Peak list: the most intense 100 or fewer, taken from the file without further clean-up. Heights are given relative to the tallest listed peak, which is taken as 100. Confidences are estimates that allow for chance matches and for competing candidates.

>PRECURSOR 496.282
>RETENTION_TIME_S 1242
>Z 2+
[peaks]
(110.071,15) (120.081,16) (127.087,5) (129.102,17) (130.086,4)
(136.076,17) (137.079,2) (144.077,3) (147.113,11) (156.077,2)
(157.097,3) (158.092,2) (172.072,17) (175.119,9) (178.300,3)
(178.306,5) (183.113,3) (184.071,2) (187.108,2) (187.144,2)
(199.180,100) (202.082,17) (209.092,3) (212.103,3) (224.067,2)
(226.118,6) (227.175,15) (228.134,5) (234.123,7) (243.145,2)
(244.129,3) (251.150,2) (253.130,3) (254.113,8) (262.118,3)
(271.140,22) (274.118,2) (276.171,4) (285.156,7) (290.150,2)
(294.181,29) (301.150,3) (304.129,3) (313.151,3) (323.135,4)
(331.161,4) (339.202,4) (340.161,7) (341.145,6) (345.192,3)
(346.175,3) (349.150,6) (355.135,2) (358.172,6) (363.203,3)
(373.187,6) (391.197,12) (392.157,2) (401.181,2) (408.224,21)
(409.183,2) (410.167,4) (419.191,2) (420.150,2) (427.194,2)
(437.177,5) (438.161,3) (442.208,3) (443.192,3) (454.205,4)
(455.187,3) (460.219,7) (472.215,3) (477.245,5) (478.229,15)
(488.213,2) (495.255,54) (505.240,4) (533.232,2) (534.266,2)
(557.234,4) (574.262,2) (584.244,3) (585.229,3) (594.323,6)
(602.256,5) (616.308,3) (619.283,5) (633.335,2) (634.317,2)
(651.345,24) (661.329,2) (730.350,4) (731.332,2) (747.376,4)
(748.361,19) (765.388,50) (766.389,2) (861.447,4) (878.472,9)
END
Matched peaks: 147.113 -> y(1)+; 294.181 -> y(2)+; 408.224 -> y(3)+; 594.323 -> y(5)+; 651.345 -> y(6)+; 765.388 -> y(7)+; 878.472 -> y(8)+; 227.175 -> b(2)+; 129.102 -> y(1)-H2O+; 130.086 -> y(1)-NH3+; 276.171 -> y(2)-H2O+; 391.197 -> y(3)-NH3+; 477.245 -> y(4)-H2O+; 478.229 -> y(4)-NH3+; 633.335 -> y(6)-H2O+; 634.317 -> y(6)-NH3+; 747.376 -> y(7)-H2O+; 748.361 -> y(7)-NH3+; 861.447 -> y(8)-NH3+; 199.180 -> a(2)+; 144.077 -> int. NG-CO; 157.097 -> int. GV; 172.072 -> int. NG; 184.071 -> int. SN-H2O; 187.108 -> int. VS; 202.082 -> int. SN; 226.118 -> int. GVS-H2O; 228.134 -> int. IN; 234.123 -> int. NF-CO; 244.129 -> int. GVS; 262.118 -> int. NF; 271.140 -> int. NGV; 285.156 -> int. ING; 301.150 -> int. VSN; 349.150 -> int. SNF; 358.172 -> int. NGVS; 120.081 -> immonium F; 766.389 -> y(7)+ M+1
Peptide candidates: {"IINGVSNFK": "99%"}
Modifications: none
Elemental formula: C45H74N12O13
Theoretical neutral mass: 990.5498 Da
Share of listed intensity explained: 63%
Cleavages seen: 7 of 8

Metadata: Sample organism: Scylla paramamosain. Digestion enzyme: trypsin. Instrument: Orbitrap Fusion Lumos; fragmentation: HCD.